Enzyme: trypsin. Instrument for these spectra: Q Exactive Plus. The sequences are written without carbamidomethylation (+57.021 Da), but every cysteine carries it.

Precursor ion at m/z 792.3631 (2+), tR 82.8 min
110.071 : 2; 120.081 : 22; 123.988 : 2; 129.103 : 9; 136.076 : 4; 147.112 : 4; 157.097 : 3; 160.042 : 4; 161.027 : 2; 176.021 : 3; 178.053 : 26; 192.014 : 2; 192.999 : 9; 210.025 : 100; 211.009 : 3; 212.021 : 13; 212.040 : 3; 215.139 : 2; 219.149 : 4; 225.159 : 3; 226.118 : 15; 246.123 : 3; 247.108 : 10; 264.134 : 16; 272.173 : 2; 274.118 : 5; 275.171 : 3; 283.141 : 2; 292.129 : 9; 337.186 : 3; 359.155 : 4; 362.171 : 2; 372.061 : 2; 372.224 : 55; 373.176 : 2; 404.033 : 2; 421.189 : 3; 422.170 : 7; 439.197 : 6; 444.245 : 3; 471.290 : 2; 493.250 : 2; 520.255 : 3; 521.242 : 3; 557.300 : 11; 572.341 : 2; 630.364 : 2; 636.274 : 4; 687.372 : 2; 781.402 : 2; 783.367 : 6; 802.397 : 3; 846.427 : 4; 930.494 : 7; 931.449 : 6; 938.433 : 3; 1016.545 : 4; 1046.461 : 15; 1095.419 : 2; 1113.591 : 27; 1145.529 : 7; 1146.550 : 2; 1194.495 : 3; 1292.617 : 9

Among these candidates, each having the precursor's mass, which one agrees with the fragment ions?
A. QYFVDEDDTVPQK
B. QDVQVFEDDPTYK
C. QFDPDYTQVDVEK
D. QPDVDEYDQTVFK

A

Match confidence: 99%
Fragment assignments:
y3 372.224
immonium F 120.081
a2 264.134
y9 1046.461
y11 1292.617
b2 292.129
y1-H2O 129.103
b3-NH3 422.170
y10 1145.529
b3 439.197
precursor-H2O++ 783.367
y8 931.449
b2-H2O 274.118
immonium Y 136.076
y1 147.112
b5-NH3 636.274
y7 802.397
y2 275.171
b3-H2O 421.189
b4-NH3 521.242
b10-H2O 1194.495
b4-H2O 520.255
y6 687.372
y4 471.290
y5 572.341
int FVD 362.171
b9-H2O 1095.419